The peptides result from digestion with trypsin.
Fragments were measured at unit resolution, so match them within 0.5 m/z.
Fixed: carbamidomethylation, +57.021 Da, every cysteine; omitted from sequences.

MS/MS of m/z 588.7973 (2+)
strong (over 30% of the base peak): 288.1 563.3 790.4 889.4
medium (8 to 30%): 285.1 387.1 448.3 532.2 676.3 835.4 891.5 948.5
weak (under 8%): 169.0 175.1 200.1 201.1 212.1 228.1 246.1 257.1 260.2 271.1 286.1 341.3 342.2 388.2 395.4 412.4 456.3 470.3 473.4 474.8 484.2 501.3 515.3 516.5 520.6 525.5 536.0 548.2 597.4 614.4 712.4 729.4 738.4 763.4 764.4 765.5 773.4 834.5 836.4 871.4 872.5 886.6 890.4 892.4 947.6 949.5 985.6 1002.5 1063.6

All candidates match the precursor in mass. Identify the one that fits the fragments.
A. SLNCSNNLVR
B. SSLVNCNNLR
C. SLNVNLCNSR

Choose B, SSLVNCNNLR. b and y ion matches: 8 for A, 10 for B and 5 for C.

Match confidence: highly likely
Identified fragments: y7 at 889.4, y6 at 790.4, b3 or y2 at 288.1, y5 at 676.3, b4 at 387.1, a3 at 260.2, b5-NH3 at 484.2, b5 at 501.3, y7 isotope at 890.4, b4 isotope at 388.2